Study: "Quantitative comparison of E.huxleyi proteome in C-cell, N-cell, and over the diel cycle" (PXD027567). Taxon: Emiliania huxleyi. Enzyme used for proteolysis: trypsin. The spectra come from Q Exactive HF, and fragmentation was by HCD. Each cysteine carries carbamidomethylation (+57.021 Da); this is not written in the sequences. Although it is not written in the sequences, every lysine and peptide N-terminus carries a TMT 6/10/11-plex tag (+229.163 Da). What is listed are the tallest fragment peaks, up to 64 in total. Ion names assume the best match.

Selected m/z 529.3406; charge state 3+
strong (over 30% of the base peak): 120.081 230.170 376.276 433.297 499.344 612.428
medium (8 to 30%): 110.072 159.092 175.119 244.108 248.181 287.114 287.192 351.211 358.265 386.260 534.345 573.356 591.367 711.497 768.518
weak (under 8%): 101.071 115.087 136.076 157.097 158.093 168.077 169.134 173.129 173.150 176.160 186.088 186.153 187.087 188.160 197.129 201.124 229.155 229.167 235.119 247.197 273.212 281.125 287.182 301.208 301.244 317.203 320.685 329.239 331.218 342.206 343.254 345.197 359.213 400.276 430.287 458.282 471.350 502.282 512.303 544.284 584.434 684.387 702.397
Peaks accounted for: y1+ +K = 376.276 | y2+ +G = 433.297 | y3+ +T = 534.345 | y4+ +G = 591.367 | b1+ +G = 287.192 | b2+ +V = 386.260 | b3+ +L = 499.344 | b4+ +L = 612.428 | b5+ +V = 711.497 | b6+ +G = 768.518 | y4-H2O+ = 573.356 | y4-H2O++ = 287.182 | y5-NH3+ = 702.397 | y5-H2O++ = 351.211 | a2+ = 358.265 | a3+ = 471.350 | a4+ = 584.434 | int VG = 157.097 | int QG-CO = 158.093 | int QG = 186.088 | imm. Q = 101.071 | cleaved tag = 230.170
Top candidate: GVLLVGVQGTGK
Probability correct: 99%
Other contenders: -
Modifications: only the fixed ones; Formula: C66[13C]8H130N16[15N]2O19; Mass error: +2.0 ppm; Matched intensity: 62%; Bond coverage: 10 of 11; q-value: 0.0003; Residues the ladder does not order: V7-Q8